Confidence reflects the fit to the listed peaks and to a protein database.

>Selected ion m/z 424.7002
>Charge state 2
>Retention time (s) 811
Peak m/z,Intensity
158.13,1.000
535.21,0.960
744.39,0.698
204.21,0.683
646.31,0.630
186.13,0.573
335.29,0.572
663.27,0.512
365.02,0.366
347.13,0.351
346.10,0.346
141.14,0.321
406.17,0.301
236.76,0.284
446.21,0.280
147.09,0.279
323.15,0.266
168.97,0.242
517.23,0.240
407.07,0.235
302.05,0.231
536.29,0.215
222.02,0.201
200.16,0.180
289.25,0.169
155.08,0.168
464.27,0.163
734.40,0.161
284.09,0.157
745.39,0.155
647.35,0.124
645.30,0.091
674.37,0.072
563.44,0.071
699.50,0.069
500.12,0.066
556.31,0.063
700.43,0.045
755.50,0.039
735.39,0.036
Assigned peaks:
147.09,y1
204.21,y2
335.29,y3
464.27,y4
535.21,y5
663.27,y6
734.40,y7
186.13,b2
645.30,b6
446.21,y4-H2O
517.23,y5-H2O
168.97,b2-NH3
158.13,a2
674.37,a7
536.29,y5 M+1
735.39,y7 M+1
Peptide candidates:
- NAQAEMGK, 99%
Chemical formula: C33H57N11O13S
Precursor mass error: +0.1 ppm
Cleavages seen: 7 of 7
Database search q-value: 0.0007
From protein: SH3 and PX domain-containing protein 2A (SH3PXD2A, Q5TCZ1)
Location: 676-683
Species: Homo sapiens
Neutral mass: 847.386 Da

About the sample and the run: The material is from Homo sapiens. The sample: strain: MDA-MB-231; material: cell lysate; treatment: plated on fibrillar type I collagen; time: 90 min on collagen; extract: anti-GFP immunoprecipitation (GFP-Trap), on-bead digest. The proteins underwent trypsin digestion. Note that the data were acquired on Orbitrap Fusion with HCD fragmentation. MS2 resolution: low (0.5 m/z tolerance).